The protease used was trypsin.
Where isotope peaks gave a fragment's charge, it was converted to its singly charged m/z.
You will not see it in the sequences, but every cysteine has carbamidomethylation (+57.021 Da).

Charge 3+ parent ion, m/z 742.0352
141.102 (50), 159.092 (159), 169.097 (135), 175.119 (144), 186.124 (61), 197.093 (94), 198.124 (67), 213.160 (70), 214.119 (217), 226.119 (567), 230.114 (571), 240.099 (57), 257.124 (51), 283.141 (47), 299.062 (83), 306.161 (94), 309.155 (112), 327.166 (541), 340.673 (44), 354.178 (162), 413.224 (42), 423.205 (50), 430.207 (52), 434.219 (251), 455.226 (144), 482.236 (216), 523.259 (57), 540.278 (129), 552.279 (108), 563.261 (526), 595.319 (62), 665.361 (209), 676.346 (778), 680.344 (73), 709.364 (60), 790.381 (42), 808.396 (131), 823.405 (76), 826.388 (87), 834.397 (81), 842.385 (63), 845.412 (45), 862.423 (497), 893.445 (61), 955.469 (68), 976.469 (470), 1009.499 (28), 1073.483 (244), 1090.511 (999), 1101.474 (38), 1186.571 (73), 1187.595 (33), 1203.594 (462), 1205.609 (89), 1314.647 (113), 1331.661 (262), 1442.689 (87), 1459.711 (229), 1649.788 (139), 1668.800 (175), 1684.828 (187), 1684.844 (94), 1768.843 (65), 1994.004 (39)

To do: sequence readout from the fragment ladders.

Precursor (3+) at m/z 742.0352: neutral mass 2223.084 Da.

The y series is read from the C-terminus and starts from water plus a proton (19.018):
y1 175.119: +156.101 = R
y2 306.161: +131.042 = M
y3 434.219: +128.058 = Q
y4 563.261: +129.042 = E
y5 676.346: +113.085 = L/I
y6 862.423: +186.077 = W
y7 976.469: +114.046 = N
y8 1090.511: +114.042 = N
y9 1203.594: +113.083 = L/I
y10 1331.661: +128.067 = Q
y11 1459.711: +128.050 = Q
y13 1684.828: +225.117 = a gap consistent with P + Q
Difference between MH+ and the last y ion: 539.26 = a gap (residues unknown)

Stepping through the b ions from the N-terminus, beginning from a proton (1.007):
b2 214.119: +213.112 = a gap consistent with G + R, or N + V
b 540.278: +326.159 = a gap (residues unknown)
b 893.445: +353.167 = a gap (residues unknown)

Sequence with mass gaps: [213.112 Da][326.159 Da][225.117 Da]QQLNNWLEQMR. Mass does not tell L from I, so L stands for either.

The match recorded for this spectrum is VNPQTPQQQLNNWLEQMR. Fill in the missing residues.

VN accounts for the 213.112 gap (calc. 213.111).
PQT accounts for the 326.159 gap (calc. 326.159).
PQ accounts for the 225.117 gap (calc. 225.111).
Its calculated mass is 2223.085 Da, and the precursor gives 2223.084.

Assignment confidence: 99%
Annotated peaks:
- 159.092: immonium W
- 175.119: y1
- 186.124: a2
- 197.093: b2-NH3
- 198.124: internal PQ-CO
- 214.119: b2
- 226.119: internal PQ
- 230.114: internal QT
- 257.124: internal QQ
- 306.161: y2
- 309.155: internal PQT-H2O
- 327.166: internal PQT
- 354.178: internal PQQ
- 423.205: y6-NH3 2+
- 434.219: y3
- 455.226: internal QTPQ
- 482.236: internal PQQQ
- 540.278: b5
- 552.279: internal PQTPQ
- 563.261: y4
- 595.319: internal PQQQL
- 676.346: y5
- 709.364: internal PQQQLN
- 834.397: y13-NH3 2+
- 862.423: y6
- 893.445: b8
- 976.469: y7
- 1073.483: y8-NH3
- 1090.511: y8
- 1186.571: y9-NH3
- 1203.594: y9
- 1331.661: y10
- 1442.689: y11-NH3
- 1459.711: y11
- 1684.828: y13
- 1768.843: y14-NH3